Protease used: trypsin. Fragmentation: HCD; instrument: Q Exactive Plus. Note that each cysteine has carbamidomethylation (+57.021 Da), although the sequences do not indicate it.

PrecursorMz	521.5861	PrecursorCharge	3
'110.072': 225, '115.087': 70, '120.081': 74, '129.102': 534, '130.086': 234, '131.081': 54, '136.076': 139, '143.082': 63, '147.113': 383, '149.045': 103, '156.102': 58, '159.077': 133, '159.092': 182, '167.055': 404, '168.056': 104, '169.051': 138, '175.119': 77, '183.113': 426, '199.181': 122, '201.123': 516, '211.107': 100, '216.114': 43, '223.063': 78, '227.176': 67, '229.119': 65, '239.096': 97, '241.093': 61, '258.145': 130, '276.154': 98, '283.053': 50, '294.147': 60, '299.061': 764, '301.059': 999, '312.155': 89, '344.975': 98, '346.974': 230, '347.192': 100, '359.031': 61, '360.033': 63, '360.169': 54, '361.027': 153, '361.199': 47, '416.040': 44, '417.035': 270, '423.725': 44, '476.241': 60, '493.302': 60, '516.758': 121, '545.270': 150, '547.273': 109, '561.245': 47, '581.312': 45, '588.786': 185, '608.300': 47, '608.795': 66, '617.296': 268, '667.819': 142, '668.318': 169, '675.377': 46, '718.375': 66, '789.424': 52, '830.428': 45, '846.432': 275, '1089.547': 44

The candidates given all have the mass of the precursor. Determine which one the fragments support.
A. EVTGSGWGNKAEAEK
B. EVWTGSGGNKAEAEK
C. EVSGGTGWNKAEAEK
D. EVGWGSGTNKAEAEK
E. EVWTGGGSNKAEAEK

Select A (EVTGSGWGNKAEAEK). The matched b and y ions number 15 for A, 11 for B, 10 for C, 9 for D and 9 for E.

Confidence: confident, 99%
Peak assignments: 129.102 (y1-H2O), 130.086 (y1-NH3), 147.113 (y1), 159.092 (immonium W), 201.123 (a2), 211.107 (b2-H2O), 229.119 (b2), 258.145 (y2-H2O), 276.154 (y2), 312.155 (b3-H2O), 347.192 (y3), 423.725 (y8^2), 476.241 (y4), 516.758 (y9^2), 545.270 (y10^2), 547.273 (y5), 588.786 (y11^2), 608.300 (y12-H2O^2), 617.296 (y12^2), 667.819 (y13^2), 668.318 (y13^2+i), 675.377 (y6), 846.432 (y8), 1089.547 (y10)